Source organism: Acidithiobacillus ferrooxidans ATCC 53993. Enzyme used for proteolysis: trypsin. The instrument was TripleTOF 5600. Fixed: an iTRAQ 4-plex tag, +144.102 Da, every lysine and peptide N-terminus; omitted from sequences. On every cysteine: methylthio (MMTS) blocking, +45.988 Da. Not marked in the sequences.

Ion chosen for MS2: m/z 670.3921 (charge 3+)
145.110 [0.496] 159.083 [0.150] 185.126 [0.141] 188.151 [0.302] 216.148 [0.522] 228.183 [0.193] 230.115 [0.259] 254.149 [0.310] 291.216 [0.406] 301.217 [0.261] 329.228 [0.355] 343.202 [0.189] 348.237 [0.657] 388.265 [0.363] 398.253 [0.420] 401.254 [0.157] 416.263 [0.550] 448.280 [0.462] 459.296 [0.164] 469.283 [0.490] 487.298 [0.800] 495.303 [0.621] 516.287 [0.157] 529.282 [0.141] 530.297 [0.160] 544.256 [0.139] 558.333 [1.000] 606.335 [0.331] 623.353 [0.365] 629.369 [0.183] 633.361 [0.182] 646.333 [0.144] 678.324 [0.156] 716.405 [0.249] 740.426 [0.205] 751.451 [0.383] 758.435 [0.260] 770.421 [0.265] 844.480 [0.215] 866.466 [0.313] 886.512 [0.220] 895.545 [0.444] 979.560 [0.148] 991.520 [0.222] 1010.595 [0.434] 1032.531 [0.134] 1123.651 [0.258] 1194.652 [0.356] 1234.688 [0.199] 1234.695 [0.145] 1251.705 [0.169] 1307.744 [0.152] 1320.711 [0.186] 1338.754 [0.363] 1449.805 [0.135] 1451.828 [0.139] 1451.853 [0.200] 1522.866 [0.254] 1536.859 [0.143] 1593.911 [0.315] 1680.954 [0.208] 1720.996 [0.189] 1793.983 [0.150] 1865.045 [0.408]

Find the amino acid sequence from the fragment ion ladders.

A precursor at m/z 670.3921 with charge 3+ means a neutral mass of 2008.154 Da.

y ladder as read from the C-terminus, with water plus a proton (19.018) as the base:
y1 291.216: +272.198 = K(+144.10)
y2 348.237: +57.021 = G
y3 495.303: +147.066 = F
y4 623.353: +128.050 = Q
y5 895.545: +272.192 = K(+144.10)
y7 1123.651: +228.106 = a gap that fits D + L/I, or E + V, or M + P (order open)
y9 1338.754: +215.103 = a gap that fits N + T, or Q + S (order open)
y10 1451.853: +113.099 = L/I
y12 1593.911: +142.058 = a gap consistent with A + A
y13 1680.954: +87.043 = S
MH+ - last y ion: 328.21 = a gap that fits A + L/I, after taking off the terminal +144.10 (order open)

We read the b series from the N-terminus, starting from a proton (1.007):
b1 216.148: +215.141 = A with the terminal +144.10
b2 329.228: +113.080 = L/I
b3 416.263: +87.035 = S
b4 487.298: +71.035 = A
b5 558.333: +71.035 = A
b ion 886.512: +328.179 = an unassigned stretch

So far the sequence reads ALSAAL[gap 215.103][gap 228.106]KQFGK, with masses in place of the unread parts. L = Leu or Ile.

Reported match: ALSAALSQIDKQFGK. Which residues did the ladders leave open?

SQ weighs 215.091, for the gap of 215.103.
ID weighs 228.111, for the gap of 228.106.
Calculated mass 2008.168 Da; observed 2008.154 Da.

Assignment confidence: 99%
Assignments:
y1 291.216
y2 348.237
y3 495.303
y4 623.353
y5 895.545
y5²⁺ 448.280
y6 1010.595
y7 1123.651
y9 1338.754
y10 1451.853
y11 1522.866
y12 1593.911
y13 1680.954
b1 216.148
b2 329.228
b3 416.263
b4 487.298
b5 558.333
b8 886.512
y4-NH3 606.335
y8-NH3 1234.695
b3-H2O 398.253
b4-H2O 469.283
a1 188.151
a3 388.265
int(AL) 185.126
int(SAA) 230.115
int(DKQ) 516.287
int(QIDK) 629.369
whole tag 145.110